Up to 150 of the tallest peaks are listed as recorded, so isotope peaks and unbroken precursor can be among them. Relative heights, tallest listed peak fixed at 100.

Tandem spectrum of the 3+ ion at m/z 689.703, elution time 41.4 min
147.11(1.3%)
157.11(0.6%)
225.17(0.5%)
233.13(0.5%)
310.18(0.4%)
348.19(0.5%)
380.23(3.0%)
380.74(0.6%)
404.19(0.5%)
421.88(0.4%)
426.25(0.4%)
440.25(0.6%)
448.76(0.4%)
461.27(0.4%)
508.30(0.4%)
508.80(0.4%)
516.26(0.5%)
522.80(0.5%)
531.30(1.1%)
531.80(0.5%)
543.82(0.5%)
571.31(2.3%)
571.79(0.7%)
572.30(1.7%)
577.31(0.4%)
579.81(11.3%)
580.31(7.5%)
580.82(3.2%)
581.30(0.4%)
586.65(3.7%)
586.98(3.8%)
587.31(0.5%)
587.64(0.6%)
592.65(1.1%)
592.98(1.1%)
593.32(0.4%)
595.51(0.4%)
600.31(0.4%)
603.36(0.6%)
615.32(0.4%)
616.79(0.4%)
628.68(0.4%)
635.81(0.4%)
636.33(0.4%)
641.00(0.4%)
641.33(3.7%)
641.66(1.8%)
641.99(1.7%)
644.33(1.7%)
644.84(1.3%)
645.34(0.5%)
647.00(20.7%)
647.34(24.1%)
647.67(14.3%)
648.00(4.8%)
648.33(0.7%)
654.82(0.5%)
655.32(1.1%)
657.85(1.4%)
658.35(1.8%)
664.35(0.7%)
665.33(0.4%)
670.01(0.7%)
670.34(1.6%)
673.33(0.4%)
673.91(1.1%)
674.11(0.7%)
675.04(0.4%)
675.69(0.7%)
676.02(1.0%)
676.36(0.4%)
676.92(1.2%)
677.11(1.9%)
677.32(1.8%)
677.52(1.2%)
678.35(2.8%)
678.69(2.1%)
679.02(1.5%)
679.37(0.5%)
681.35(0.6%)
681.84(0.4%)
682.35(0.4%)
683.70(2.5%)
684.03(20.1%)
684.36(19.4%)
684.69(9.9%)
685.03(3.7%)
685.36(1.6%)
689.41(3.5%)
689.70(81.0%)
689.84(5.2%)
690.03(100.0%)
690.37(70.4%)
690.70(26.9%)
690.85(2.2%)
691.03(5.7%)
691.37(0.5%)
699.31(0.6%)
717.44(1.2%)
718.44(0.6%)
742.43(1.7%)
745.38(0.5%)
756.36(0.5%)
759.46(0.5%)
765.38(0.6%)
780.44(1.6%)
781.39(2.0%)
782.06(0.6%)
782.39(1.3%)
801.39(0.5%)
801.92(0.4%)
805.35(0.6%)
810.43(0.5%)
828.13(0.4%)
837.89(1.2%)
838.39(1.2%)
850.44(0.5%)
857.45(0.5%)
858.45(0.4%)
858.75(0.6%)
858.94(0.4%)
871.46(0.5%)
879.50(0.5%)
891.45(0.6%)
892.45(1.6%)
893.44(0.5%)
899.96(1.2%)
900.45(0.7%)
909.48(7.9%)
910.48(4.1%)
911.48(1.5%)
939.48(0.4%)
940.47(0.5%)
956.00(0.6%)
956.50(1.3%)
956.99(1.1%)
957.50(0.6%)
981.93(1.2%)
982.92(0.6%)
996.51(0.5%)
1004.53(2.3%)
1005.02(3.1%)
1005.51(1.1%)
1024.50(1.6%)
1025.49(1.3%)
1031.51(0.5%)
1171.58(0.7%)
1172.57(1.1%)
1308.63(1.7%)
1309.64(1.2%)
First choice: RIGLYRHFDETVNRYK
Reliability: 0.99
Elemental formula: C93H143N29O25 | Intensity explained: 69% | Precursor neutral mass: 2066.087 Da
Explained peaks:
147.11 → y_1+ +K
310.18 → y_2+ +Y
780.44 → y_6+
909.48 → y_7+ +E
1024.50 → y_8+ +D
1171.58 → y_9+ +F
1308.63 → y_10+ +H
654.82 → y_10++
956.00 → y_15++
603.36 → b_5+
759.46 → b_6+ +R
380.23 → b_6++
448.76 → b_7++ +H
579.81 → b_9++ +FD
644.33 → b_10++ +E
892.45 → y_7-NH3+
742.43 → b_6-NH3+
879.50 → b_7-NH3+
440.25 → b_7-NH3++
571.31 → b_9-NH3++
683.70 → precursor-H2O+++
684.03 → precursor-NH3+++
689.70 → precursor+++
380.74 → b_6++ iso1
580.31 → b_9++ iso1
580.82 → b_9++ iso2
644.84 → b_10++ iso1
645.34 → b_10++ iso2
684.36 → precursor-NH3+++ iso1
684.69 → precursor-NH3+++ iso2
685.03 → precursor-NH3+++ iso3
690.03 → precursor+++ iso1
690.37 → precursor+++ iso2
690.70 → precursor+++ iso3
910.48 → y_7+ iso1
911.48 → y_7+ iso2
956.50 → y_15++ iso1
956.99 → y_15++ iso2
957.50 → y_15++ iso3

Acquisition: Origin (species): Homo sapiens. Experimental condition: strain: U2OS; treatment: hydroxyurea; time: 2 h; extract: His10-SUMO-2 conjugate purification (denaturing). The proteins had been digested by trypsin. The fragments were produced by HCD.